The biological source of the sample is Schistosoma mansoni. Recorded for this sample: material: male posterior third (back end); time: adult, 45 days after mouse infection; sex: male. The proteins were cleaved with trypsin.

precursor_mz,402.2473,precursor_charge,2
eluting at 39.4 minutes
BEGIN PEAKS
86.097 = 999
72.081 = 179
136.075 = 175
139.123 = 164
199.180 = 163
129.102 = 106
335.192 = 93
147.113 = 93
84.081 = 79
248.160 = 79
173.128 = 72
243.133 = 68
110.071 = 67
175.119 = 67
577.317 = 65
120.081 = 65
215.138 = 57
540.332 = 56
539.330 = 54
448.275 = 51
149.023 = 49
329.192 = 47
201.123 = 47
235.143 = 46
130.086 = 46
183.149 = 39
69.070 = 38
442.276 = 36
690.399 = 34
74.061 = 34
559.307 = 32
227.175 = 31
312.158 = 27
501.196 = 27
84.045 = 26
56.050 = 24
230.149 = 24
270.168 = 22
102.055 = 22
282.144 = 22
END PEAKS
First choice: ILELSTK
Certainty: near certain
Other possibilities: none close
Precursor error: +0.0 ppm
Intensity explained: 65%
Protein match: ANK_REP_REGION domain-containing protein (A0A3Q0KJ74)
Residues: 677-683
Order not fixed by the main ion series: none
What each peak is:
immonium T: 74.061
immonium E-H2O: 84.045
immonium K-NH3: 84.081
immonium L/I: 86.097
immonium E: 102.055
y1-H2O: 129.102
y1-NH3: 130.086
y1: 147.113
internal-LS-CO: 173.128
a2: 199.180
internal-LS: 201.123
internal-LE-CO: 215.138
b2: 227.175
y2-H2O: 230.149
internal-LE: 243.133
y2: 248.160
y3: 335.192
y4: 448.275
y5-H2O: 559.307
y5: 577.317
y6: 690.399